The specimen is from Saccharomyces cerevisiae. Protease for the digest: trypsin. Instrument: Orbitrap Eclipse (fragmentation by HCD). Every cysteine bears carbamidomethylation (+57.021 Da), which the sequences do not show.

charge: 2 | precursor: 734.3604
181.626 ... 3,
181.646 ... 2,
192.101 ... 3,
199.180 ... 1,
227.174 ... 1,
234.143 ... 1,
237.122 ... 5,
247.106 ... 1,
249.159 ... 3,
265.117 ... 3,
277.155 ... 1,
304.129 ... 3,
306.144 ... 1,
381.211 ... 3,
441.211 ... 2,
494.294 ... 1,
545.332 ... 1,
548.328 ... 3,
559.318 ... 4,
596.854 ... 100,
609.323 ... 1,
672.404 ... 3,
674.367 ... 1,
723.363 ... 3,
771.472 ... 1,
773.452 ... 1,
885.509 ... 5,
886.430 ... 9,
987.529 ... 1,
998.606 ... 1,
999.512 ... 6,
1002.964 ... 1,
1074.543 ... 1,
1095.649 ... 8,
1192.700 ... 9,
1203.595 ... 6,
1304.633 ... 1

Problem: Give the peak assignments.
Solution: 234.143 [y2], 237.122 [a2], 247.106 [b2-H2O], 265.117 [b2], 304.129 [b3-H2O], 306.144 [int. TGF], 381.211 [y3], 494.294 [y4], 609.323 [y5], 723.363 [y6], 886.430 [y7], 999.512 [y8], 1203.595 [y10], 1304.633 [y11]

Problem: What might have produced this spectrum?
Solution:
1. YTGFLYNDIFSK, 99%